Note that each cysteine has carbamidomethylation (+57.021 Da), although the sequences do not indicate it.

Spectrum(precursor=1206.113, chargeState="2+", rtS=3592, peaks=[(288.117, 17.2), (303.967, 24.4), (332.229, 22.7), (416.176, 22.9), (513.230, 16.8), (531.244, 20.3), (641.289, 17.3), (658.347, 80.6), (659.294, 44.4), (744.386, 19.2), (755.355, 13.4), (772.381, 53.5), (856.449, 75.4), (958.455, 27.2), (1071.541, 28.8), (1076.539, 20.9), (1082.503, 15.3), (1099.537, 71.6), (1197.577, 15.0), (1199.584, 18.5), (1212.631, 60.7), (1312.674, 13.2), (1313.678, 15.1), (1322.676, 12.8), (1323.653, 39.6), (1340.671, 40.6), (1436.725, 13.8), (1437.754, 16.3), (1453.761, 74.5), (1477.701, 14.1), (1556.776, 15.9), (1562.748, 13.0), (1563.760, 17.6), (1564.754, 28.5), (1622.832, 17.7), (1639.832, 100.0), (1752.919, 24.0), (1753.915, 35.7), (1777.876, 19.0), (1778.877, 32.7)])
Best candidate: SGVTGEQIWLQINEPTPNDKGK
Chance of being right: 90%
Mods: none
Theoretical neutral mass: 2410.2129 Da
Share of listed intensity explained: 84%
Observed mass: 2410.211 Da
Order not fixed by the main ion series: S1-E6, N13-E14, P15-T16, P17-D19, K20-K22
Marked peaks: y(3) at 332.229, y(6) at 658.347, y(8) at 856.449, y(10) at 1099.537, y(11) at 1212.631, y(12) at 1340.671, y(13) at 1453.761, y(14) at 1639.832, y(15) at 1752.919, b(6) at 531.244, b(7) at 659.294, b(8) at 772.381, b(9) at 958.455, b(10) at 1071.541, b(11) at 1199.584, b(12) at 1312.674, y(10)-NH3 at 1082.503, y(12)-H2O at 1322.676, y(12)-NH3 at 1323.653, y(13)-NH3 at 1436.725, y(14)-NH3 at 1622.832, b(6)-H2O at 513.230, b(7)-H2O at 641.289, b(8)-NH3 at 755.355, a(8) at 744.386, precursor-NH3^2+ at 1197.577, int TGE at 288.117, int TGEQ at 416.176, b(12) isotope at 1313.678, y(15) isotope at 1753.915

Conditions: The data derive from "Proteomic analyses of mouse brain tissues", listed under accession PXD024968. This one is from Mus musculus. The peptides come from proteins digested with trypsin. Spectra from Q Exactive HF, fragmentation method HCD.